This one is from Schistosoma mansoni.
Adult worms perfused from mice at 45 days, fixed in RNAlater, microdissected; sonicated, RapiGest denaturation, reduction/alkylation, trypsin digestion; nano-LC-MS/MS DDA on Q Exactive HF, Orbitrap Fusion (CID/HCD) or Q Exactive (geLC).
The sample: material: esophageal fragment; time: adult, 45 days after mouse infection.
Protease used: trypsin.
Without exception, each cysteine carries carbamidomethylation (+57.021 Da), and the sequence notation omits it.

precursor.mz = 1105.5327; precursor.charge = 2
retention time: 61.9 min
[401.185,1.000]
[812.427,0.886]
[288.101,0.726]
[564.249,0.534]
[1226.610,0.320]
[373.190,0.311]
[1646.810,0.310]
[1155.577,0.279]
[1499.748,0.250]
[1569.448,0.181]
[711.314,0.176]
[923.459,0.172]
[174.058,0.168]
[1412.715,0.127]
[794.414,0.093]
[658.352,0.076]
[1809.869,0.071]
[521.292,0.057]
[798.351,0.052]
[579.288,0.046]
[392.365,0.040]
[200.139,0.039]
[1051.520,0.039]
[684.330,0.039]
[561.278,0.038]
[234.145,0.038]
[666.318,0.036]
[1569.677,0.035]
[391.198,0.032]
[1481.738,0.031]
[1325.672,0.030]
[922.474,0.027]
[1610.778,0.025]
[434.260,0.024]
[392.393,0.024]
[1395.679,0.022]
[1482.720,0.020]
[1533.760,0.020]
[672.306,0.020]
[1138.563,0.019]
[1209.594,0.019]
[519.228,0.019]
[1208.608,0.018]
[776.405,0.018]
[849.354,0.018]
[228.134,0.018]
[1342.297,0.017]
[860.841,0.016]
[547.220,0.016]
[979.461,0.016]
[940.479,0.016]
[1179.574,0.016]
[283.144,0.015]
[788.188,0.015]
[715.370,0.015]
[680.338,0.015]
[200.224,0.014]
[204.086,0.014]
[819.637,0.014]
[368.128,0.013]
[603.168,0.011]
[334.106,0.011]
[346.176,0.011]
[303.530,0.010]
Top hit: [Acetyl]-MNLYFSSVASQQPGHSSLSK
Match confidence: 0.99
Also possible: -
Modifications: acetylation on the N-terminus
Mass error: +1.6 ppm
Share of listed intensity explained: 89%
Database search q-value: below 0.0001
From protein: PDZ domain-containing protein (A0A3Q0KF90)
Position in protein: 1-20
Organism: Schistosoma mansoni
Observed mass: 2209.051 Da
Order not shown by the fragments: S10-Q11, S17-L18, S19-K20
Annotation: b1 (174.06), int. NL-CO (200.14), int. NL (228.13), y2 (234.15), b2 (288.10), a3 (373.19), int. NLY (391.20), b3 (401.19), y4 (434.26), y5 (521.29), b4-NH3 (547.22), b4 (564.25), int. PGHSSL (579.29), y6 (658.35), b5 (711.31), y7 (715.37), y8-H2O (794.41), b6 (798.35), y8 (812.43), y9-H2O (922.47), y9-NH3 (923.46), y9 (940.48), y10-NH3 (1051.52), y11 (1155.58), y12-H2O (1208.61), y12-NH3 (1209.59), y12 (1226.61), y13 (1325.67), y14-NH3 (1395.68), y14 (1412.72), y15-H2O (1481.74), y15-NH3 (1482.72), y15 (1499.75), y16 (1646.81), y17 (1809.87)